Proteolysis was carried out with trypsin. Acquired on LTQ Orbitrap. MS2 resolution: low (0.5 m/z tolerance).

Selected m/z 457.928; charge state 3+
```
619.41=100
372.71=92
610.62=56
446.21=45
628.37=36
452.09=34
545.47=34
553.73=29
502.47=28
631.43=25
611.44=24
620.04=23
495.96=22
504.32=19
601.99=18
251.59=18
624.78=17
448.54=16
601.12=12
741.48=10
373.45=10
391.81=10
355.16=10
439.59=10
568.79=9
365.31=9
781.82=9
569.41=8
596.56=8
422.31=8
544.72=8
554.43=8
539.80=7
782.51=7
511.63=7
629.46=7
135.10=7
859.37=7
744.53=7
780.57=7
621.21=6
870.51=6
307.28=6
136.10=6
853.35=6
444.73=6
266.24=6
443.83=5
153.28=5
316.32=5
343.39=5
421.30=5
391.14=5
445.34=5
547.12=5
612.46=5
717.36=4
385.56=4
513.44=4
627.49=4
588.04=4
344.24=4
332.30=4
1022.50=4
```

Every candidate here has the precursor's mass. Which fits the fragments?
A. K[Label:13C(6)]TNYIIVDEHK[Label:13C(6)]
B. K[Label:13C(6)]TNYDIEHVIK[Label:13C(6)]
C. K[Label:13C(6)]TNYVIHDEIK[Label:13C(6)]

It's B: K[Label:13C(6)]TNYDIEHVIK[Label:13C(6)].

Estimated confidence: confident, 99%
Peak identities: 153.28 is y1, 266.24 is y2, 365.31 is y3, 502.47 is y4, 251.59 is y4^2, 631.43 is y5, 316.32 is y5^2, 744.53 is y6, 372.71 is y6^2, 1022.50 is y8, 568.79 is y9^2, 619.41 is y10^2, 513.44 is b4, 628.37 is b5, 741.48 is b6, 870.51 is b7, 504.32 is b8^2, 553.73 is b9^2, 610.62 is b10^2, 332.30 is b3-H2O, 452.09 is parent-H2O^3, 629.46 is b5+i